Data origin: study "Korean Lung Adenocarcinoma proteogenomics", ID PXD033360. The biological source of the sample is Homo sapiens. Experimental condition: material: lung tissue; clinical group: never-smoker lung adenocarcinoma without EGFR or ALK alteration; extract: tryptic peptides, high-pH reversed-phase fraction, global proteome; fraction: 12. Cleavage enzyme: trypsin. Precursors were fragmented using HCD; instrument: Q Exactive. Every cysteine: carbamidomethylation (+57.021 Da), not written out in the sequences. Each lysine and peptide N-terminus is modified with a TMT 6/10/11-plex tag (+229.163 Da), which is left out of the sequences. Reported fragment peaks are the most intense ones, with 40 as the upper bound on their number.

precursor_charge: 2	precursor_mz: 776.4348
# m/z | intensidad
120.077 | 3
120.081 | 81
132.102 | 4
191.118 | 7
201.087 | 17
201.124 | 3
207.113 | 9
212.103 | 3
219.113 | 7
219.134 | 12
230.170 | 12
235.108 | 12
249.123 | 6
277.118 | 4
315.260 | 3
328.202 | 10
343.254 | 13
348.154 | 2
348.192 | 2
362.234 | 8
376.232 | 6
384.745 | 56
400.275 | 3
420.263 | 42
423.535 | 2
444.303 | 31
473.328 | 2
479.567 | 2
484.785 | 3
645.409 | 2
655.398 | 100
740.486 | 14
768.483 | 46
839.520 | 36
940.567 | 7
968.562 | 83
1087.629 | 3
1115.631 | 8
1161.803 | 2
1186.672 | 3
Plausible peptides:
#1 ITPNLAEFAFSL, near certain
PTMs: only the fixed ones
Monoisotopic mass: 1550.8547 Da
Precursor mass error: +0.2 ppm
Matched intensity: 78%
Cleavages seen: 10 of 11
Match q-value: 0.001
Protein: Alpha-1-antitrypsin (SERPINA1, P01009)
Observed mass: 1550.855 Da
Termini: one end was not made by the enzyme
Order not shown by the fragments: P3-N4
Ions assigned:
| m/z | ion |
|---|---|
| 132.102 | y_1 |
| 219.134 | y_2 |
| 343.254 | b_1 |
| 444.303 | b_2 |
| 655.398 | b_4 |
| 768.483 | b_5 |
| 839.520 | b_6 |
| 968.562 | b_7 |
| 1115.631 | b_8 |
| 1186.672 | b_9 |
| 201.124 | y_2-18 |
| 348.192 | y_3-18 |
| 315.260 | a_1 |
| 740.486 | a_5 |
| 940.567 | a_7 |
| 191.118 | int FA-28 |
| 201.087 | int AE |
| 207.113 | int FS-28 |
| 212.103 | int PN |
| 219.113 | int FA |
| 235.108 | int FS |
| 249.123 | int EF-28 |
| 277.118 | int EF |
| 348.154 | int AEF |
| 120.081 | imm. F |
| 230.170 | intact tag |